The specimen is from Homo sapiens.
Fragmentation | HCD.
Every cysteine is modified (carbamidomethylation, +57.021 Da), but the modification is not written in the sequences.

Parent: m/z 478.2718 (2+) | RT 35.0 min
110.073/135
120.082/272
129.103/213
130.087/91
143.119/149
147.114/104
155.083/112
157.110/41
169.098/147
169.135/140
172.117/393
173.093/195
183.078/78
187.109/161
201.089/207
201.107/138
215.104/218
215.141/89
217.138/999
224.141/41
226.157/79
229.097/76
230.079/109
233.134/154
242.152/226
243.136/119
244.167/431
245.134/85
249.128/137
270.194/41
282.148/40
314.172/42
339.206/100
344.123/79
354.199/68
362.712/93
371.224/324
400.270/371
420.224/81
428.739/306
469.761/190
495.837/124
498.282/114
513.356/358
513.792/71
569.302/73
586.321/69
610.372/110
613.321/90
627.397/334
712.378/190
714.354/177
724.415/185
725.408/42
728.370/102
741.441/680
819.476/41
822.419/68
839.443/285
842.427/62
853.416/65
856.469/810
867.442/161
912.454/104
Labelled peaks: 129.103 y1-H2O, 130.087 y1-NH3, 147.114 y1, 187.109 a2, 215.104 b2, 226.157 y2-H2O, 229.097 internal NN, 230.079 internal DN, 244.167 y2, 270.194 internal LR, 344.123 internal DNN, 362.712 y6-NH3++, 371.224 y6++, 400.270 y3, 420.224 y7-NH3++, 428.739 y7++, 469.761 precursor-NH3++, 498.282 internal NNLR, 513.356 y4, 610.372 y5-NH3, 627.397 y5, 712.378 b6, 724.415 y6-NH3, 741.441 y6, 839.443 y7-NH3, 856.469 y7
Rank 1: VDNNLRPK
Match confidence: 99%
Chemical formula: C40H70N14O13
Precursor mass error: +4.6 ppm
Cleavages seen: 7 of 7
Protein match: Anoctamin-6 (ANO6, Q4KMQ2)
Residues: 901-908
Neutral mass: 954.529 Da
Order not fixed by the main ion series: none